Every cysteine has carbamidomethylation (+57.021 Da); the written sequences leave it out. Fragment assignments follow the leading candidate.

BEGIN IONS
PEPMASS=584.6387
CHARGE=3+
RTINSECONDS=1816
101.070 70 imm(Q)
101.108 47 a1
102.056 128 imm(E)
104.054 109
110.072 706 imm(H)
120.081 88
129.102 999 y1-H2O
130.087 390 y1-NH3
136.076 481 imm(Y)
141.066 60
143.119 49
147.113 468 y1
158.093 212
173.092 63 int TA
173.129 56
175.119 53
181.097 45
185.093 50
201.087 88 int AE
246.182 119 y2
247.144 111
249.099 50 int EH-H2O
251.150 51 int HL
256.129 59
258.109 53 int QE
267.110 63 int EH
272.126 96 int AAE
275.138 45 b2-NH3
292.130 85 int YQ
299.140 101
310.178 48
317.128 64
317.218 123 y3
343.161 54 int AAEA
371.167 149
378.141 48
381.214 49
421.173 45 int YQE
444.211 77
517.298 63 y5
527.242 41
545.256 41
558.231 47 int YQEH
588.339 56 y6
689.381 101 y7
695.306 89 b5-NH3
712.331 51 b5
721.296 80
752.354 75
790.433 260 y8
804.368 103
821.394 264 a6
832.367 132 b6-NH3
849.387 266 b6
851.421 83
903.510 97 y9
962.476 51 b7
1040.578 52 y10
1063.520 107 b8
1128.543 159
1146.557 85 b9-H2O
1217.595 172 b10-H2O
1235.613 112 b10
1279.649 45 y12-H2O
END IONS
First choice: KYYQEHLTTAAEAVK
Reliability: 99%
Other candidates: n/a
Chemical formula: C79H122N20O25
Theoretical neutral mass: 1750.8890 Da
Precursor mass error: +3.0 ppm
Share of listed intensity explained: 76%
Backbone bonds with an ion: 9 of 14
Order not fixed by the main ion series: K1-E5, A11-E12

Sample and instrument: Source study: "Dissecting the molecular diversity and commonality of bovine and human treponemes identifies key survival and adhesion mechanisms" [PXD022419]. Recorded for this sample: material: cell pellet. Protein digestion was performed with trypsin. Data were collected on Q Exactive.